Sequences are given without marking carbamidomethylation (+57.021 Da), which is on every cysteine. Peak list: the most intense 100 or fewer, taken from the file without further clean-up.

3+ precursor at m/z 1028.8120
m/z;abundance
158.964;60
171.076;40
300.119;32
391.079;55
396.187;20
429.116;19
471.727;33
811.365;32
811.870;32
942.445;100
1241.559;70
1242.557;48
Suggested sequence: GIP[Oxidation]GPPGSP[Oxidation]GPQGFQGPPGEP[Oxidation]GEPGSSGPMGPR - 15% or GIP[Oxidation]GPP[Oxidation]GSPGPQGFQGPPGEP[Oxidation]GEPGSSGPMGPR - 15%
The doubt is over which residue is modified.
Identified fragments (top candidate):
942.445 y10
471.727 y10(2+)
1241.559 y13 +P[Oxidation]GE
811.365 y17(2+)
171.076 int. P[Oxidation]G
300.119 int. GEP[Oxidation]
396.187 int. P[Oxidation]GPQ
811.870 y17(2+) isotope
1242.557 y13 isotope

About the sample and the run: Digestion protease: trypsin. Acquisition instrument: Q Exactive.